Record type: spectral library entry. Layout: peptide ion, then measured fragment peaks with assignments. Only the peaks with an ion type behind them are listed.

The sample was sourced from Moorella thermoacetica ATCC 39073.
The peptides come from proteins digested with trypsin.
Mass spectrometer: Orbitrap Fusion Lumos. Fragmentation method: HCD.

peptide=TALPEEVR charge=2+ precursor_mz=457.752
629.326|1.00 <y_5>
173.092|0.36 <b_2>
315.166|0.35 <y_5^2>
145.097|0.26 <a_2>
742.410|0.18 <y_6>
175.119|0.18 <y_1>
532.273|0.11 <y_4>
274.187|0.11 <y_2>
403.233|0.06 <y_3>
227.103|0.05 <int PE>
356.143|0.05 <int PEE>
199.108|0.04 <int PE-CO>
612.297|0.04 <y_5-NH3>
371.708|0.04 <y_6^2>
158.092|0.03 <y_1-NH3>
286.176|0.03 <b_3>
157.134|0.02 <int AL-CO>
455.214|0.02 <int PEEV>
185.129|0.02 <int AL>
Match confidence: very high

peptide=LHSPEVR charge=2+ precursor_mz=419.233
175.119|1.00 <y_1>
587.315|0.65 <y_5>
251.150|0.52 <b_2>
274.188|0.45 <y_2>
500.284|0.36 <y_4>
110.072|0.32 <immonium H>
225.099|0.19 <int HS>
158.093|0.18 <y_1-NH3>
223.156|0.17 <a_2>
353.686|0.15 <y_6-H2O^2>
362.690|0.08 <y_6^2>
314.136|0.08 <int SPE>
338.184|0.06 <b_3>
483.255|0.06 <y_4-NH3>
570.293|0.06 <y_5-NH3>
569.309|0.06 <y_5-H2O>
257.161|0.05 <y_2-NH3>
227.102|0.05 <int PE>
724.373|0.05 <y_6>
403.232|0.04 <y_3>
197.104|0.04 <int HS-CO>
320.172|0.04 <b_3-H2O>
Match confidence: very high

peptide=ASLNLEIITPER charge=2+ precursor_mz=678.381
857.474|1.00 <y_7>
728.432|0.77 <y_6>
615.347|0.63 <y_5>
175.119|0.57 <y_1>
502.263|0.45 <y_4>
970.559|0.41 <y_8>
401.215|0.37 <y_3>
1084.604|0.37 <y_9>
254.150|0.23 <b_3-H2O>
384.188|0.16 <y_3-NH3>
Match confidence: very high

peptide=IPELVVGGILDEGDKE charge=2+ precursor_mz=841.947
340.186|1.00 <b_3>
1032.490|0.74 <y_10>
1131.554|0.71 <y_11>
439.260|0.49 <int PELV>
1230.632|0.34 <y_12>
692.281|0.31 <y_6>
453.274|0.30 <b_4>
538.326|0.27 <int PELVV>
1343.714|0.26 <y_13>
577.252|0.24 <y_5>
211.145|0.24 <b_2>
183.150|0.23 <a_2>
785.404|0.21 <y_15^2>
1472.753|0.21 <y_14>
228.135|0.18 <int GGI>
448.206|0.16 <y_4>
975.468|0.15 <y_9>
805.367|0.15 <y_7>
425.280|0.13 <a_4>
Match confidence: very high